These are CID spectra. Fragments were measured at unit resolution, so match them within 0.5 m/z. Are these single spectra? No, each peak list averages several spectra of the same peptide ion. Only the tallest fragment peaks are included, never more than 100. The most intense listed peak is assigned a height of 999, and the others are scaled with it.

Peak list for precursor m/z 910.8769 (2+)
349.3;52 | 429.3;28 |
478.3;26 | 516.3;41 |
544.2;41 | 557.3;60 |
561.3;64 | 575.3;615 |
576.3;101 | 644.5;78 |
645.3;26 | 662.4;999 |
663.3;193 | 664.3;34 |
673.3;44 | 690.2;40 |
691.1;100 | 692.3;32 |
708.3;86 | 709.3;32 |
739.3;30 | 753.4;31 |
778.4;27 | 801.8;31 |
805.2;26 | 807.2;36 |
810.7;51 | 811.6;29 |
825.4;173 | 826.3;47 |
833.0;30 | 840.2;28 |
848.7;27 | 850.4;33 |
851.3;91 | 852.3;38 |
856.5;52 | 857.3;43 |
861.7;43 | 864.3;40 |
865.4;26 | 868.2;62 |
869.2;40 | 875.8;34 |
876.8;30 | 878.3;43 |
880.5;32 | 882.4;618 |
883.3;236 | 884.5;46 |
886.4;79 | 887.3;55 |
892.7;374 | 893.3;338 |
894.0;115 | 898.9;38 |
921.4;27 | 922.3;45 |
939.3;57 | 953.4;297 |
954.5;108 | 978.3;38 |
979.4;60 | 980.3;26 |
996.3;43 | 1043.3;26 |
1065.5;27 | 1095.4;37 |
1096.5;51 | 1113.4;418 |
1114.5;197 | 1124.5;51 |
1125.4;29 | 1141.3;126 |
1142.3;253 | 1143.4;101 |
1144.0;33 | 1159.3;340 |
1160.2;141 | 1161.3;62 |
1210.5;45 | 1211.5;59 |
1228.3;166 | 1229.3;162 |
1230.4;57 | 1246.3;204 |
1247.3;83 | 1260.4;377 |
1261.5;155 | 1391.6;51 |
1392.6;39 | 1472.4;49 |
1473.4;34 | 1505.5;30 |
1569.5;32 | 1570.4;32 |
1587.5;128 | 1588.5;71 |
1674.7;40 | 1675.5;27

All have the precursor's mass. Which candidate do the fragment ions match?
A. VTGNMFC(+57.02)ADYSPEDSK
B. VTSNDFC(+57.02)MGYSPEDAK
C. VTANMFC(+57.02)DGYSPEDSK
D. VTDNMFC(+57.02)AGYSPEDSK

Option D, VTDNMFC(+57.02)AGYSPEDSK.

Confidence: 0.99
Explained peaks: 349.3 (y3), 478.3 (y4), 575.3 (y5), 662.4 (y6), 825.4 (y7), 882.4 (y8), 953.4 (y9), 1113.4 (y10), 1260.4 (y11), 1391.6 (y12), 1505.5 (y13), 561.3 (b5), 708.3 (b6), 868.2 (b7), 939.3 (b8), 996.3 (b9), 1159.3 (b10), 1246.3 (b11), 1472.4 (b13), 1587.5 (b14), 1674.7 (b15), 864.3 (y8-H2O), 1095.4 (y10-H2O), 544.2 (b5-NH3), 690.2 (b6-H2O), 691.1 (b6-NH3), 850.4 (b7-H2O), 851.3 (b7-NH3), 921.4 (b8-H2O), 922.3 (b8-NH3), 978.3 (b9-H2O), 979.4 (b9-NH3), 1141.3 (b10-H2O), 1142.3 (b10-NH3), 1228.3 (b11-H2O), 1569.5 (b14-H2O), 576.3 (y5 13C), 663.3 (y6 13C), 709.3 (b6 13C), 826.3 (y7 13C), 852.3 (b7-NH3 13C), 869.2 (b7 13C), 883.3 (y8 13C), 954.5 (y9 13C), 980.3 (b9-NH3 13C), 1114.5 (y10 13C), 1143.4 (b10-NH3 13C), 1160.2 (b10 13C), 1229.3 (b11-H2O 13C), 1247.3 (b11 13C), 1261.5 (y11 13C), 1392.6 (y12 13C), 1473.4 (b13 13C), 1588.5 (b14 13C), 1675.5 (b15 13C)